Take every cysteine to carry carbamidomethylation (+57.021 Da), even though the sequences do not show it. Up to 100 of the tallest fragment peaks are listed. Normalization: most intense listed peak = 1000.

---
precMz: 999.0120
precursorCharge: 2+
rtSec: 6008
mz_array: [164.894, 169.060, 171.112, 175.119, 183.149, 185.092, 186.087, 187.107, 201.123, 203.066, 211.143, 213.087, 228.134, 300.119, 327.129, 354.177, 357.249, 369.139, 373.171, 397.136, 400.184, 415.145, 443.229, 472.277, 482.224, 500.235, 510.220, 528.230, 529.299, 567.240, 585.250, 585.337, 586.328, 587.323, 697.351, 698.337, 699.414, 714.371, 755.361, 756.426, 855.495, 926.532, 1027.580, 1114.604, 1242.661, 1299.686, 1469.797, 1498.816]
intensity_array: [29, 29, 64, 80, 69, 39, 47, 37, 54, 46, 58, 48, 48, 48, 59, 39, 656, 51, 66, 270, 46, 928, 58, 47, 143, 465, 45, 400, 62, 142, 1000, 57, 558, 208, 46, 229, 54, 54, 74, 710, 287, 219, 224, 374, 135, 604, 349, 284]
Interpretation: [-17.0265]-QTSDIGLGQSTAVGIGGDPIK 99%
Chemical formula: C85H141N23O32; Theoretical neutral mass: 1996.0113 Da; Precursor mass error: -0.9 ppm; Source protein: Succinate--CoA ligase [ADP-forming] subunit alpha (sucD, Q5LXC5); Location: 164-184; Protein's organism: Ruegeria pomeroyi; Residues the ladder does not order: Q1-T2, G14-G16, P19-K21
Fragment assignments: 357.25 (y(3)+), 472.28 (y(4)+), 529.30 (y(5)+), 756.43 (y(8)+), 855.50 (y(9)+), 926.53 (y(10)+), 1027.58 (y(11)+), 1114.60 (y(12)+), 1242.66 (y(13)+), 1299.69 (y(14)+), 1469.80 (y(16)+), 213.09 (b(2)+), 300.12 (b(3)+), 415.15 (b(4)+), 528.23 (b(5)+), 585.25 (b(6)+), 698.34 (b(7)+), 755.36 (b(8)+), 397.14 (b(4)-H2O+), 510.22 (b(5)-H2O+), 567.24 (b(6)-H2O+), 185.09 (a(2)+), 500.24 (a(5)+), 171.11 (internal-IG), 183.15 (internal-PI-CO), 186.09 (internal-GQ), 203.07 (internal-SD), 211.14 (internal-PI), 228.13 (internal-GLG), 327.13 (internal-GGDP), 373.17 (internal-SDIG)

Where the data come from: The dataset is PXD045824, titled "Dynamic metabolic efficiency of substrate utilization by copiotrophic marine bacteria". The study covers Alteromonas macleodii and Ruegeria pomeroyi DSS-3. The enzyme used for digestion was trypsin. Measurements were performed with Orbitrap Fusion as the instrument.